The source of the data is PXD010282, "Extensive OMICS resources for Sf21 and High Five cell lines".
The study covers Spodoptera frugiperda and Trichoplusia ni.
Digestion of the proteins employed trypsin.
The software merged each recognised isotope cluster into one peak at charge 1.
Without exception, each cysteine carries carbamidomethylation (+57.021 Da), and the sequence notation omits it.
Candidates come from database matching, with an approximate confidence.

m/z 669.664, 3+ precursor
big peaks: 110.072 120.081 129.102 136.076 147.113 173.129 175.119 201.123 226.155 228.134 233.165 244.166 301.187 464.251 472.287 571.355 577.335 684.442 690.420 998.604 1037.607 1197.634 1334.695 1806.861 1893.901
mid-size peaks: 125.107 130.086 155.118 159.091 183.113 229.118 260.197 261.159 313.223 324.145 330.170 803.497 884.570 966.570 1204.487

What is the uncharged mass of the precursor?
2005.970 Da, obtained as 3 × (m/z − 1.00728).

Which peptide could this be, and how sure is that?
  LSGGGDWHCAYLLLYGPK, probability 99%

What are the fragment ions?
110.072: imm. H | 129.102: y1-H2O | 130.086: y1-NH3 | 136.076: imm. Y | 147.113: y1 | 159.091: imm. W | 173.129: a2 | 183.113: b2-H2O | 201.123: b2 | 226.155: y2-H2O | 244.166: y2 | 301.187: y3 | 324.145: int(WH) | 464.251: y4 | 577.335: y5 | 690.420: y6 | 803.497: y7 | 966.570: y8 | 1037.607: y9 | 1197.634: y10 | 1204.487: b11 | 1334.695: y11 | 1806.861: y16 | 1893.901: y17

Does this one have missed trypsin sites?
Missed sites: 0.

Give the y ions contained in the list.
y1, y2, y3, y4, y5, y6, y7, y8, y9, y10, y11, y16 and y17.

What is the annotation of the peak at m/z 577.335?
The signal at m/z 577.335 is annotated y5: the last 5 residues (LYGPK), charge 1+.

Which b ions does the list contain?
b2 and b11.